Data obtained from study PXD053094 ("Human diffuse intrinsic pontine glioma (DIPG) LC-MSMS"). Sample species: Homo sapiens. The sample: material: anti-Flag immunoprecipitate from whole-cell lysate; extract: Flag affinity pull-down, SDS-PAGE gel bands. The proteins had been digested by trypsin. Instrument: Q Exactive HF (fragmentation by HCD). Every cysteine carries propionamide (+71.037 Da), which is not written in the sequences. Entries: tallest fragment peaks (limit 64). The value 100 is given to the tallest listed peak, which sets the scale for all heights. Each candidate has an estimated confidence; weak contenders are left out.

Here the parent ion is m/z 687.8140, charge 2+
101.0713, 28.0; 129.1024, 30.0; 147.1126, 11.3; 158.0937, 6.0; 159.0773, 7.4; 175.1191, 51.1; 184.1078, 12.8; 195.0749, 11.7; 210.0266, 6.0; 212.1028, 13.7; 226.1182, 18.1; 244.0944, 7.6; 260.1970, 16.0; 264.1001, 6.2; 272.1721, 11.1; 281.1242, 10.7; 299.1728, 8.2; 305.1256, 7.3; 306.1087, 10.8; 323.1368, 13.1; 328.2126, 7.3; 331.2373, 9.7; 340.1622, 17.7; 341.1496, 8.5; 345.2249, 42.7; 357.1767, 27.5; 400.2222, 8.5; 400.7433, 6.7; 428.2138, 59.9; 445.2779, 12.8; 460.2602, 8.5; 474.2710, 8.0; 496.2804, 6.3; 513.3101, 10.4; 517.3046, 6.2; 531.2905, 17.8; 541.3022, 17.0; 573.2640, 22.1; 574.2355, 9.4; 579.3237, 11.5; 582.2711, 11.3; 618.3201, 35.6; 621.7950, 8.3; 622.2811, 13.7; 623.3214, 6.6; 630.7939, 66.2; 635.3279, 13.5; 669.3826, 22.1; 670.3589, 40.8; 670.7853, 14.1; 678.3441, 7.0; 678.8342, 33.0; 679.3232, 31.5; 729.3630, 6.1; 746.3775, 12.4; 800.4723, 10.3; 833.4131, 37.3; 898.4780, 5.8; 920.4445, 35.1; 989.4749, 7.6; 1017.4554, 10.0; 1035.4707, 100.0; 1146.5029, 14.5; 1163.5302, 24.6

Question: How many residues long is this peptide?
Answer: Residues: 13.

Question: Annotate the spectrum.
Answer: 175.1191 [y1], 345.2249 [y3], 531.2905 [y5], 618.3201 [y6], 746.3775 [y7], 833.4131 [y8], 920.4445 [y9], 1035.4707 [y10], 1163.5302 [y11], 582.2711 [y11++], 630.7939 [y12++], 212.1028 [b2], 340.1622 [b3], 158.0937 [y1-NH3], 1017.4554 [y10-H2O], 1146.5029 [y11-NH3], 573.2640 [y11-H2O++], 621.7950 [y12-H2O++], 622.2811 [y12-NH3++], 195.0749 [b2-NH3], 323.1368 [b3-NH3], 184.1078 [a2], 159.0773 [int SA], 226.1182 [int PQ], 244.0944 [int QN[+0.9840]], 357.1767 [int ADGL], 101.0713 [imm(Q)]

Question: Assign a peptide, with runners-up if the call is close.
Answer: {"NPQN[+0.9840]SSQSADGLR": "firm, 99%"}

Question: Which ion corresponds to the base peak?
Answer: That peak, m/z 1035.4707, is y10: the last 10 residues (NSSQSADGLR), charge 1+.

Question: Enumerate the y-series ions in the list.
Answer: y1, y3, y5, y6, y7, y8, y9, y10, y11 and y12.